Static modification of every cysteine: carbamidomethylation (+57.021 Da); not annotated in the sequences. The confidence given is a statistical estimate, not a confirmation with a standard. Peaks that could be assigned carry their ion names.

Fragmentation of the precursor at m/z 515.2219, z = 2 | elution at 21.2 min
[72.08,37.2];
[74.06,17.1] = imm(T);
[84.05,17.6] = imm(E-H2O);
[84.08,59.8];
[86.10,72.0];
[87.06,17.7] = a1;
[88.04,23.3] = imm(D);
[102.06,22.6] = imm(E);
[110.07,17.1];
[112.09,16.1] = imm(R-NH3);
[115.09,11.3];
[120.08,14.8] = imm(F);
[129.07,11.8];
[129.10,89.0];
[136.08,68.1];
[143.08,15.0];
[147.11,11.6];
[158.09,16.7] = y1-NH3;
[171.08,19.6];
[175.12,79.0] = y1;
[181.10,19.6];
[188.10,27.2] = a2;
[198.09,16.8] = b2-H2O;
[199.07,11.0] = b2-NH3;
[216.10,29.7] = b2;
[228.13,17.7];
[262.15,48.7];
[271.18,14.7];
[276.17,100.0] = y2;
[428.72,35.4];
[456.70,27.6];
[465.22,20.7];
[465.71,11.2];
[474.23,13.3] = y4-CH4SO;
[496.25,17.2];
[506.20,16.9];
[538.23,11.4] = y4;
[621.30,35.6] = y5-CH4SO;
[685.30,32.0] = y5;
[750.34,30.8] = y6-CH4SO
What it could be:
* NTEFM(ox)DTR 0.90
Theoretical neutral mass: 1028.4233 Da
Error: +5.8 ppm
Backbone bonds with an ion: 5 of 7
Organism: Dreissena polymorpha
Neutral mass: 1028.429 Da
Order not shown by the fragments: N1-T2, M5-D6

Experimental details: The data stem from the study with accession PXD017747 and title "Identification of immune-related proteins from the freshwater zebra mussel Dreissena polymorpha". Derived from Dreissena polymorpha. The proteins were cleaved with trypsin. The peptides were measured on Q Exactive HF.